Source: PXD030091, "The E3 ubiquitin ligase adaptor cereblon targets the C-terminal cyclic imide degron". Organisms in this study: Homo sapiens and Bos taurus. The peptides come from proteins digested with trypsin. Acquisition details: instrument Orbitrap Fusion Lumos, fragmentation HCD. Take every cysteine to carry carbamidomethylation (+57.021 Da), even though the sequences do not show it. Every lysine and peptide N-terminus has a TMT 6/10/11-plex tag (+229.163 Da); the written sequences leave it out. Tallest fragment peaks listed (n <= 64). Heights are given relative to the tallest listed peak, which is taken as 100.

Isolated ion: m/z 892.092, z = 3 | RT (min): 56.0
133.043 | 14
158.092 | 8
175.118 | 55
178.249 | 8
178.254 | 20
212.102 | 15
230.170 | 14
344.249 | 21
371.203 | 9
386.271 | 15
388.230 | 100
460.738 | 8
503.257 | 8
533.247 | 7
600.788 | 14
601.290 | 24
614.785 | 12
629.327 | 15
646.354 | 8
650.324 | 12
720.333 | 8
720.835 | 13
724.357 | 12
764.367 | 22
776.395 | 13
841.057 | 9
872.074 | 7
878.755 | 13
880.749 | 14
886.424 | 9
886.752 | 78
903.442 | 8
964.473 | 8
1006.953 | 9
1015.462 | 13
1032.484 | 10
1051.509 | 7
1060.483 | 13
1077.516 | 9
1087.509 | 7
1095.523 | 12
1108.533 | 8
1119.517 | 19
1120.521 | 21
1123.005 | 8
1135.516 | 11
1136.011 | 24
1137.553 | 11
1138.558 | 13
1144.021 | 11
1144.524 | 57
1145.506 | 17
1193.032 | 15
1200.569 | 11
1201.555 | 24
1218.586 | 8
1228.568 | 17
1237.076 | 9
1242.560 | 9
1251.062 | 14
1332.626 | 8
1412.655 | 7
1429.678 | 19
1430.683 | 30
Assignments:
imm C(cam)	133.043
y1-NH3	158.092
y1	175.118
int(PN)	212.102
cleaved tag	230.170
y3-NH3	371.203
b1	386.271
y3	388.230
y7²⁺	460.738
y4	503.257
int(RNFD)	533.247
b8²⁺	614.785
b3-NH3	629.327
b3	646.354
y5	650.324
b10²⁺	720.333
b10²⁺ 13C	720.835
y6	764.367
b4-NH3	776.395
prec-NH3³⁺	886.424
y7-NH3	903.442
b6-NH3	964.473
y8-NH3	1032.484
b7-NH3	1051.509
y9-NH3	1119.517
y9-NH3 13C	1120.521
b17-NH3²⁺	1135.516
b17-NH3²⁺ 13C	1136.011
b17²⁺	1144.021
a8	1200.569
y10-NH3	1218.586
b8	1228.568
y11-NH3	1332.626
y12-NH3	1429.678
y12-NH3 13C	1430.683
Hits:
* RMEFTSSCPNVSERNFDNVR (near certain)
Modified residues: only the fixed ones
Chemical formula: C108[13C]4H177N34[15N]O37S2
Monoisotopic mass: 2673.2591 Da
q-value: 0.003
Protein: Beta-crystallin A3 (CRYBA1, P11843)
Position in protein: 45-64
Stretches of unproven order: M2-E3, F4-C8, P9-N10, V11-E13, N18-V19